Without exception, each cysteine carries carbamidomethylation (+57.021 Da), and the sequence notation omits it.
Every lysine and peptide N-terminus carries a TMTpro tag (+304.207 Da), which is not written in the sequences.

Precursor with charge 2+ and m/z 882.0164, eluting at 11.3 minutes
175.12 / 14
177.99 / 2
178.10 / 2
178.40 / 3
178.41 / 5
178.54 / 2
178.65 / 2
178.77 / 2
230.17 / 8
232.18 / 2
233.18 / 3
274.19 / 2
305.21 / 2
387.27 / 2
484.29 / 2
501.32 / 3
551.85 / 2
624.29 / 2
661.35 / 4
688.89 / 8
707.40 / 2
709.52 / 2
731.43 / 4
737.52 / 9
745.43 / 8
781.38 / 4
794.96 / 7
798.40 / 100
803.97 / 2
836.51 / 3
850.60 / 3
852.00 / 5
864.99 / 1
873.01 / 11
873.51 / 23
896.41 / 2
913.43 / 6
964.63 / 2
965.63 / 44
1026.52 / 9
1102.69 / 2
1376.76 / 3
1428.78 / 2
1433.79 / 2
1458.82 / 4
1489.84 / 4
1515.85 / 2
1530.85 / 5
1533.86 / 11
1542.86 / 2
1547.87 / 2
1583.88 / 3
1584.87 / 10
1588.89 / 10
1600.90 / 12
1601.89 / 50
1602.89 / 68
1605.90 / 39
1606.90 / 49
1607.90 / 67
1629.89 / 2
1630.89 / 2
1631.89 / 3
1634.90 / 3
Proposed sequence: KLDHCNIVR (confidence 99%)
Elemental formula: C64[13C]14H133N19[15N]4O20S | Calculated mass: 1762.0169 Da | Error: +0.8 ppm | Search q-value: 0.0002 | Neutral mass: 1762.018 Da | Order not shown by the fragments: none
Peak assignments: y1 175.12 | y2 274.19 | whole tag 305.21 | y3 387.27 | y4-NH3 484.29 | y4 501.32 | b4^2+ 551.85 | y5 661.35 | b6^2+ 688.89 | a1 709.52 | b1 737.52 | b7^2+ 745.43 | y6-NH3 781.38 | b8^2+ 794.96 | y6 798.40 | b2 850.60 | parent-H2O^2+ 873.01 | parent-NH3^2+ 873.51 | y7-NH3 896.41 | y7 913.43 | b3 965.63 | y8 1026.52 | b4 1102.69 | b6 1376.76 | b7 1489.84

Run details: Derived from Homo sapiens. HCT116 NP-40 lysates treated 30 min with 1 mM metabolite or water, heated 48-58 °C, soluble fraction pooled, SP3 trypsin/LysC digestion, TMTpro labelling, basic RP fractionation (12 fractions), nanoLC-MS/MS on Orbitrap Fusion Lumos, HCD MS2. The sample: strain: HCT116; material: cell lysate; extract: soluble fraction after 48-58 °C heat gradient; multiplexed treatments: water control, O-acetyl-ADP-ribose, ADP-ribose, nicotinamide, NAD, AMP (1 mM each). The peptides result from digestion with trypsin. Mass spectrometer Orbitrap Fusion Lumos, fragmentation HCD.